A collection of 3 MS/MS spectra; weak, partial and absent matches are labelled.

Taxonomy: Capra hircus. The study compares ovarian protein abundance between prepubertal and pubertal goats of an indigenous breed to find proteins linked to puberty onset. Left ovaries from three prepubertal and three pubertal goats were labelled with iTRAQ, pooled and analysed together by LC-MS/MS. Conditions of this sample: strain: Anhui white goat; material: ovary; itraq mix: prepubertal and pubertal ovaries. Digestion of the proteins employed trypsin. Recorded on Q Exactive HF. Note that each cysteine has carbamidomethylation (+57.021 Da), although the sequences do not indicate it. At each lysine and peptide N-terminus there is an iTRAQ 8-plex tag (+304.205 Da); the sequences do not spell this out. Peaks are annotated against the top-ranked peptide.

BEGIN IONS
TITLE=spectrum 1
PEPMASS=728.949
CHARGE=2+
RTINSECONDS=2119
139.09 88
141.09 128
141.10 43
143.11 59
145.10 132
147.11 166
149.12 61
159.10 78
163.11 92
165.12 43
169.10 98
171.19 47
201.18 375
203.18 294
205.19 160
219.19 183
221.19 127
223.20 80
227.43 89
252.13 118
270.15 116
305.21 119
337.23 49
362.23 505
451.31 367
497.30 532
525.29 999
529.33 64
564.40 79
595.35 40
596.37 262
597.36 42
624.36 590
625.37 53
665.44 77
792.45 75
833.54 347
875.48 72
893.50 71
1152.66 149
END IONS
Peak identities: 451.31: y1 +K, 564.40: y2 +I, 665.44: y3 +T, 833.54: y5 +PA, 362.23: b1 +G, 525.29: b2 +Y, 624.36: b3 +V, 792.45: b5 +PA, 893.50: b6 +T, 875.48: b6-H2O, 497.30: a2, 596.37: a3, 169.10: internal PA, 305.21: cleaved tag
Assignment: GYVPATIK
Probability correct: 99%
Intensity explained: 59%
Bond coverage: 6 of 7
Protein match: Signal transducer and activator of transcription (STAT6, A0A8C2Y3F5)

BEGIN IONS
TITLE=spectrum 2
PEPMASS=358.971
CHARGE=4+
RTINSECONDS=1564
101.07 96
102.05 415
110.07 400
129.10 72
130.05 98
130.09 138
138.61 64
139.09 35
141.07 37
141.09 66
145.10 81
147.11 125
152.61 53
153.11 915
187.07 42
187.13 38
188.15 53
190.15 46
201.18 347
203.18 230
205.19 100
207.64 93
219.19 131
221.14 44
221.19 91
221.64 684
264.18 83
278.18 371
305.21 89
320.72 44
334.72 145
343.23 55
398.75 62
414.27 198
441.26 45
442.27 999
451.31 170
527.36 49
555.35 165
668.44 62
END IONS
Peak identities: 451.31: y1 +K, 442.27: b1 +H, 221.64: b1++, 555.35: b2 +I, 278.18: b2++, 668.44: b3 +L, 334.72: b3++, 398.75: b4++ +Q, 414.27: a1, 527.36: a2, 187.07: internal GE, 101.07: Q immonium, 102.05: E immonium, 110.07: H immonium, 305.21: cleaved tag
Assignment: HILQGEK
Probability correct: 50%
Lower-ranked matches: HIIENAK, probability 40%

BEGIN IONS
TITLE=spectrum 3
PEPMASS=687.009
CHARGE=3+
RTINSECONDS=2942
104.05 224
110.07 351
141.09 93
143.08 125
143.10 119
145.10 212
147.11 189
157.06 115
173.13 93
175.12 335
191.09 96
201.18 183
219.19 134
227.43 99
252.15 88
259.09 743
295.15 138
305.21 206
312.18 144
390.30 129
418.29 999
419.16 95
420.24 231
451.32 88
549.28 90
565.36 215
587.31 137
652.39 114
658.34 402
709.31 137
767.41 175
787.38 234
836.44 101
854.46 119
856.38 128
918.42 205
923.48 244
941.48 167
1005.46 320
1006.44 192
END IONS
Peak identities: 175.12: y1 +R, 312.18: y2 +H, 587.31: y4 +FQ, 658.34: y5 +A, 787.38: y6 +E, 918.42: y7 +M, 1005.46: y8 +S, 418.29: b1 +I, 565.36: b2 +F, 652.39: b3 +S, 767.41: b4 +D, 854.46: b5 +S, 941.48: b6 +S, 295.15: y2-NH3, 836.44: b5-H2O, 923.48: b6-H2O, 390.30: a1, 419.16: internal SMEA, 104.05: M immonium, 110.07: H immonium
Assignment: IFSDSSLSMEAFQHR
Probability correct: 99%
Intensity explained: 59%
Bond coverage: 13 of 14
Protein match: Signal transducer and activator of transcription (STAT6, A0A8C2Y3F5)